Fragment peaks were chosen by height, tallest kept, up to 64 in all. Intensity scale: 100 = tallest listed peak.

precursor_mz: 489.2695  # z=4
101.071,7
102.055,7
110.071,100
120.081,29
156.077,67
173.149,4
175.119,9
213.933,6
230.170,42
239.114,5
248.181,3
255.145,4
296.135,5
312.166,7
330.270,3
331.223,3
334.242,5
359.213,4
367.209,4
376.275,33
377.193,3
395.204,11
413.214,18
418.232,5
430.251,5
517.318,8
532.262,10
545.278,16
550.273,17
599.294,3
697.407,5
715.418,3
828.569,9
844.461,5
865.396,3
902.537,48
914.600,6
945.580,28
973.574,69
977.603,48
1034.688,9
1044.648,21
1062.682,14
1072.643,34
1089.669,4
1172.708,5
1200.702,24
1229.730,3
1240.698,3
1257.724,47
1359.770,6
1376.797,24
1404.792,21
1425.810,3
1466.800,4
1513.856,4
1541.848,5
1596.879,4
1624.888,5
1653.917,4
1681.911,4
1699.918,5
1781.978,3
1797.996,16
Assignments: imm. H = 110.071, b5 = 973.574, y1 = 156.077, b4 = 902.537, b8 = 1257.724, tag ion = 230.170, b6 = 1072.643, imm. F = 120.081, a5 = 945.580, b7 = 1200.702, a9 = 1376.797, a6 = 1044.648, b9 = 1404.792, y4 = 413.214, y5 = 550.273, b3 = 545.278, y4-H2O = 395.204, y5-H2O = 532.262, imm. Q = 101.071, y3 = 312.166, imm. E = 102.055, b12 = 1699.918, int HT = 239.114, a7 = 1172.708, int HTG = 296.135, b11-H2O = 1624.888, b10 = 1541.848, b2 = 430.251, b12-H2O = 1681.911, a10 = 1513.856, y2 = 255.145, b1 = 359.213, b8-NH3 = 1240.698, b13-NH3 = 1781.978, a8 = 1229.730, a1 = 331.223, y8-NH3 = 865.396
Possible peptides:
  [TMT6plex]-EADK[TMT6plex]AVQGFHTGVH (99%)
Calculated mass: 1953.0474 Da
Precursor mass error: +0.8 ppm
Intensity explained: 76%
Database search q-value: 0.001
Measured neutral mass: 1953.049 Da
Stretches of unproven order: none

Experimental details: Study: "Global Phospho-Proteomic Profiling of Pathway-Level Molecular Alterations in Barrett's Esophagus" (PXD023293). This one is from Homo sapiens. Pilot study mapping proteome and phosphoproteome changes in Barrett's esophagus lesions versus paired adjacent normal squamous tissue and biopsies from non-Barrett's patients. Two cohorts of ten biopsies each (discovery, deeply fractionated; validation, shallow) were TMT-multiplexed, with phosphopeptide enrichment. Conditions of this sample: material: esophageal biopsy; multiplexed: Barrett's esophagus, paired adjacent normal and non-Barrett's control biopsies. The protease used was trypsin. The spectra were recorded on Q Exactive HF-X. The software merged each recognised isotope cluster into one peak at charge 1.